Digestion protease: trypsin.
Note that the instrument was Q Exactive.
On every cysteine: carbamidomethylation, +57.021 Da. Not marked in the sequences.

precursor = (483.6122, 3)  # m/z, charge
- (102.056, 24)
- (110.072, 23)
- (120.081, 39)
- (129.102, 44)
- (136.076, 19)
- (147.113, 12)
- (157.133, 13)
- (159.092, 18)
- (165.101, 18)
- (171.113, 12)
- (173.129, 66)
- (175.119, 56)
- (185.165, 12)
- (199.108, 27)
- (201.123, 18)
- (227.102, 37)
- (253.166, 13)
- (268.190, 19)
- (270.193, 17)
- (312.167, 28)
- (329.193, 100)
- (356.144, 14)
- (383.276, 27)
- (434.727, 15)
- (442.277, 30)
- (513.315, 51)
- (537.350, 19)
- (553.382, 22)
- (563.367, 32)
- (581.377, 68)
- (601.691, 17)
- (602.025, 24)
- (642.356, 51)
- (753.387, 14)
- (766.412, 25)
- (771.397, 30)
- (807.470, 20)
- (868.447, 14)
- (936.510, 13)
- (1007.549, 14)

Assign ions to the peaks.
175.119,y1 +R
329.193,y3 +PG
165.101,y3^2
442.277,y4 +L
513.315,y5 +A
642.356,y6 +E
771.397,y7 +E
868.447,y8 +P
434.727,y8^2
270.193,b2 +LR
383.276,b3 +I
581.377,b5 +PT
807.470,b7 +PE
936.510,b8 +E
1007.549,b9 +A
312.167,y3-NH3
753.387,y7-H2O
253.166,b2-NH3
563.367,b5-H2O
553.382,a5
171.113,int(PT-CO)
199.108,int(PT)
227.102,int(PE)
356.144,int(PEE)
102.056,E immonium

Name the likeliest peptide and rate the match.
LRIPTPEEALPGR
ID confidence: 99%

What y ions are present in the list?
y1, y3, y4, y5, y6, y7 and y8.

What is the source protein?
Peptide methionine sulfoxide reductase MsrA (msrA, Q1CWQ0), residues 9 to 21.

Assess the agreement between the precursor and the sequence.
Referenced to the computed m/z of 483.6122, the error is 0.0 ppm.